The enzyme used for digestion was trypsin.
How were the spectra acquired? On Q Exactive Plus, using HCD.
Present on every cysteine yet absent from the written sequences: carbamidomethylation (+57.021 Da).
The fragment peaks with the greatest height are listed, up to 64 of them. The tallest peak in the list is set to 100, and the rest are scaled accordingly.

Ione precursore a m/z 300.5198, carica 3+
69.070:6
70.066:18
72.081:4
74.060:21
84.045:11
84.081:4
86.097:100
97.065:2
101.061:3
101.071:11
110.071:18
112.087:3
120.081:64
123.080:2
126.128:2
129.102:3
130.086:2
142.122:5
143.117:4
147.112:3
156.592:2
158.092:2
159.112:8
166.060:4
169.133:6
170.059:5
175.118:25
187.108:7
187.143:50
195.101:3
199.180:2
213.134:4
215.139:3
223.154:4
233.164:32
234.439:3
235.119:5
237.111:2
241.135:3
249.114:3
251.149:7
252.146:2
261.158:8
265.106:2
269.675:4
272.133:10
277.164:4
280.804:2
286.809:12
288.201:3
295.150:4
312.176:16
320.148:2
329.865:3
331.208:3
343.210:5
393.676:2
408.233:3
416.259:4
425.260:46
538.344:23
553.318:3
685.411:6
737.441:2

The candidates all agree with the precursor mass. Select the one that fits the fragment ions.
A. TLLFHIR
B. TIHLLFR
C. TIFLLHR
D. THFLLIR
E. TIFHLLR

C
Count the b and y ions that match: 7 for A, 4 for B, 10 for C, 2 for D and 7 for E.

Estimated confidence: 99%
Ions assigned: 74.060 -> a1, 86.097 -> imm(L/I), 110.071 -> imm(H), 112.087 -> imm(R-17), 120.081 -> imm(F), 156.592 -> y2^2+, 158.092 -> y1-17, 175.118 -> y1, 187.143 -> a2, 213.134 -> y3^2+, 215.139 -> b2, 223.154 -> internal LH-28, 233.164 -> internal IF-28, 251.149 -> internal LH, 261.158 -> internal IF, 269.675 -> y4^2+, 295.150 -> y2-17, 312.176 -> y2, 343.210 -> y5^2+, 408.233 -> y3-17, 425.260 -> y3, 538.344 -> y4, 685.411 -> y5